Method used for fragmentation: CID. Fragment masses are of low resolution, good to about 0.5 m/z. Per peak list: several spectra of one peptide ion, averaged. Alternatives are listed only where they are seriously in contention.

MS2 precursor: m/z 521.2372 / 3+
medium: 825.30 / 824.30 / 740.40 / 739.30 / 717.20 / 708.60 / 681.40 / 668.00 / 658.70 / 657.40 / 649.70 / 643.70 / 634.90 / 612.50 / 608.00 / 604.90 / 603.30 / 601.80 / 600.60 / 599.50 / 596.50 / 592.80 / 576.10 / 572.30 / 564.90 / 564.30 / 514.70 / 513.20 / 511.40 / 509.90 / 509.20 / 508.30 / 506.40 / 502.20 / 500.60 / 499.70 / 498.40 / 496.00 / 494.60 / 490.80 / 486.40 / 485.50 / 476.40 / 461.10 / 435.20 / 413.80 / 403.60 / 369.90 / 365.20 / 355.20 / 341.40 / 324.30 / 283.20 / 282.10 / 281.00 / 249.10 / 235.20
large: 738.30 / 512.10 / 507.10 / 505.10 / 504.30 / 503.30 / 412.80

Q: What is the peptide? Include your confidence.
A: E[Glu->pyro-Glu]HWHHDPFEAFK (confidence 99%)

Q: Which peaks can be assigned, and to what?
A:
- b2+, 249.10
- b5++, 355.20
- y3+, 365.20
- y6++, 369.90
- b6++, 412.80
- b3+, 435.20
- y8++, 496.00
- y9++, 564.30
- b4+, 572.30
- b9++, 599.50
- b10++, 634.90
- y10++, 657.40
- y6+, 738.30
- y6+ iso1, 739.30
- b6+, 824.30
- b6+ iso1, 825.30

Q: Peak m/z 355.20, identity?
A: The annotation at m/z 355.20 is b5++, which stands for the first 5 residues (EHWHH), charge 2+.